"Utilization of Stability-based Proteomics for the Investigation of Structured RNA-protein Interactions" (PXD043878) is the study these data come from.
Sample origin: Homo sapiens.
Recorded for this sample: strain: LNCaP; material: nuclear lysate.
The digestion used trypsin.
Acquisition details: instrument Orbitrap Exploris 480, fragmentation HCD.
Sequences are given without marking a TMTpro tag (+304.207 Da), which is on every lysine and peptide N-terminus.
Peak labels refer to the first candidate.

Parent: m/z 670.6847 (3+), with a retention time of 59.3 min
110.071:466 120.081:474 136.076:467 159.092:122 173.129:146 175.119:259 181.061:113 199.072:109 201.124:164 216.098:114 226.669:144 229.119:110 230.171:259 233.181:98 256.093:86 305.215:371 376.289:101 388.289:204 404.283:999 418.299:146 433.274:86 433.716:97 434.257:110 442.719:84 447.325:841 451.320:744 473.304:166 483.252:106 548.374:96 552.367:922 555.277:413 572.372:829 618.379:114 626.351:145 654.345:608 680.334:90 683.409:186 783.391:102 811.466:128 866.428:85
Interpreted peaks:
| m/z | ion |
|---|---|
| 173.129 | internal TV-CO |
| 201.124 | internal TV |
| 216.098 | internal SGA |
| 229.119 | internal VE |
| 305.215 | cleaved tag |
| 376.289 | a1 |
| 404.283 | b1 |
| 451.320 | y1 |
| 552.367 | y2 |
| 555.277 | b2 |
| 626.351 | a3 |
| 654.345 | b3 |
| 683.409 | y3 |
| 783.391 | b4 |
| 811.466 | y5 |
| 866.428 | b5-H2O |
Likeliest peptide: VC(+47.98)VETVESGAMTK (90%)
PTMs: trioxidation on C2; Formula: C71[13C]14H146N16[15N]4O30S2; Mass error: +0.8 ppm; Explained intensity: 49%; Protein: Isocitrate dehydrogenase [NADP], mitochondrial (IDH2, P48735); Taxon: Homo sapiens; Order taken from the database: T5-S8, G9-A10